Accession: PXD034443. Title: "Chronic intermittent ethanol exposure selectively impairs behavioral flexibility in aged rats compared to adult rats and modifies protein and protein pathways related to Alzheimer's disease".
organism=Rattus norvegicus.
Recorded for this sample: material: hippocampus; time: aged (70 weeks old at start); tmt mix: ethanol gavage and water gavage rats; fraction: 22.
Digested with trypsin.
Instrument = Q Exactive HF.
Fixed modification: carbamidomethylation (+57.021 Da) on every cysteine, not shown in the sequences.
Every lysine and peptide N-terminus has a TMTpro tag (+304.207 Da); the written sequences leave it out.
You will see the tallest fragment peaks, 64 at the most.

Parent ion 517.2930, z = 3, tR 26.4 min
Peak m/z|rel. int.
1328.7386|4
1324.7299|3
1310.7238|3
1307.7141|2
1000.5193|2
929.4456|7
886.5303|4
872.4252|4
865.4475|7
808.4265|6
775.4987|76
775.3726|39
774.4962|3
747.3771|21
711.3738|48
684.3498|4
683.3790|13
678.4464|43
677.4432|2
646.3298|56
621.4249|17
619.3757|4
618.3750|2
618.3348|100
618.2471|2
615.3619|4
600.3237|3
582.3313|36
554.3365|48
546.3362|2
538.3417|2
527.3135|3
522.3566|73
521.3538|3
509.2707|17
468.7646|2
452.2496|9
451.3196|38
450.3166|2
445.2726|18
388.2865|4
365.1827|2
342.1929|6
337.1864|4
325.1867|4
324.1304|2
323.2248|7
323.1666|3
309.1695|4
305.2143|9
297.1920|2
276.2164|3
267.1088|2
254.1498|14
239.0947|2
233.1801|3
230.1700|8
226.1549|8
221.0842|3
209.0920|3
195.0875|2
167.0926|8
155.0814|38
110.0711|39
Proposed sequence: M[+15.9949]GHEPGVAK
Probability: 99%
Other contenders: none in contention
Mods: oxidation on M1; Molecular formula: C55[13C]14H114N14[15N]4O19S; Theoretical neutral mass: 1548.8579 Da; Precursor error: -0.5 ppm; Backbone bonds with an ion: 8 of 8; Residues whose order the peaks leave open: none
Identified fragments:
imm(H)	110.07
int PG	155.08
int GH-CO	167.09
int GH	195.09
int PGV	254.15
int HE	267.11
cleaved tag	305.21
int GHE	324.13
int PGVA	325.19
b2-CH4SO	445.27
y1	451.32
b1	452.25
b2	509.27
y2	522.36
b3-CH4SO	582.33
a3	618.33
y3	621.42
b3	646.33
y4	678.45
b4-CH4SO	711.37
a4	747.38
b4	775.37
y5	775.50
b5-CH4SO	808.43
b6-CH4SO	865.45
b5	872.43
y6-H2O	886.53
b6	929.45